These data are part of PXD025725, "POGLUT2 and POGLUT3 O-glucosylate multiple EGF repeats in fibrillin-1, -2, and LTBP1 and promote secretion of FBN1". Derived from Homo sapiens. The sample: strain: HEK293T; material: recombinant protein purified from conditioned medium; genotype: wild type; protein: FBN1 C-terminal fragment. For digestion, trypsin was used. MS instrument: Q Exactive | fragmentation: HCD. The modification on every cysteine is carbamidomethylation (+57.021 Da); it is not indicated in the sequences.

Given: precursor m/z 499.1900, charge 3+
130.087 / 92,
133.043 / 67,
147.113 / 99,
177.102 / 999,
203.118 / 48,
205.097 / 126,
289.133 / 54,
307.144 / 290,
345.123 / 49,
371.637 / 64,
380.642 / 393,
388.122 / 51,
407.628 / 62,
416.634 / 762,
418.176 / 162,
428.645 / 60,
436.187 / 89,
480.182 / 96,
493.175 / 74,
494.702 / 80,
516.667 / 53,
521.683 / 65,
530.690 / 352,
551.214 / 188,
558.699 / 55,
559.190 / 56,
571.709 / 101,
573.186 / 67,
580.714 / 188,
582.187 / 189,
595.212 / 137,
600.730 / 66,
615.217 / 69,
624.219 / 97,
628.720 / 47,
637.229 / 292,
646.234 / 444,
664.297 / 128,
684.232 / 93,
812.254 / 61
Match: GFMTNGADIDECK plus a calcium ion in place of two protons (+37.947 Da), site not determined 0.90
From protein: Fibrillin-1 (FBN1, P35555) | Taxon: Homo sapiens
Annotated peaks: y1-NH3 130.087, imm(C(cam)) 133.043, y1 147.113, a2 177.102, b2 205.097, y2-H2O 289.133, y2 307.144, y3-H2O 418.176, y3 436.187, y12+++ 480.182, y4 551.214, y10-H2O++ 571.709, y10++ 580.714, y11-H2O++ 637.229, y11++ 646.234, y5 664.297